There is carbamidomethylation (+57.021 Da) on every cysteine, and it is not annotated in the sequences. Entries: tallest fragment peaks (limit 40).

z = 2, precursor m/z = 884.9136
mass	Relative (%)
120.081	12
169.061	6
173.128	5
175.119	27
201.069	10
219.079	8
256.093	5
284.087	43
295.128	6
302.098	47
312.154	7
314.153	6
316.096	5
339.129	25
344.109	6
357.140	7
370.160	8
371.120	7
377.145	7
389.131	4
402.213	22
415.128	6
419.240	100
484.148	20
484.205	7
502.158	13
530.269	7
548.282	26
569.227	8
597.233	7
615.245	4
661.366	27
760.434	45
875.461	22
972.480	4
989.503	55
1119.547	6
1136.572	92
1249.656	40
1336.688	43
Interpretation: EGDMSLFNDVLEPFR
ID confidence: 99%
Modified residues: none; Chemical formula: C78H117N19O26S; Calculated mass: 1767.8138 Da; Intensity explained: 83%; Bonds covered: 11 of 14; Precursor neutral mass: 1767.813 Da; Order not fixed by the main ion series: E1-D3, P13-F14
Assignments: 120.081 immonium F; 169.061 b2-H2O; 175.119 y1; 201.069 internal MS-H2O; 219.079 internal MS; 284.087 b3-H2O; 302.098 b3; 377.145 internal FND; 402.213 y3-NH3; 415.128 b4-H2O; 419.240 y3; 502.158 b5-H2O; 530.269 y4-H2O; 548.282 y4; 615.245 b6-H2O; 661.366 y5; 760.434 y6; 875.461 y7; 972.480 y8-NH3; 989.503 y8; 1119.547 y9-NH3; 1136.572 y9; 1249.656 y10; 1336.688 y11

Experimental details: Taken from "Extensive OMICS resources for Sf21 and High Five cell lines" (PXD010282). Organisms in this study: Spodoptera frugiperda and Trichoplusia ni. Recorded for this sample: strain: Sf21; material: cells; extract: tryptic peptides, high pH reversed-phase prefractionated; method: MaxQuant Andromeda peak list, HCD FTMS. The proteins were cleaved with trypsin. These are deconvoluted peaks, so an ion of higher charge, the precursor included, can appear at its 1+ m/z.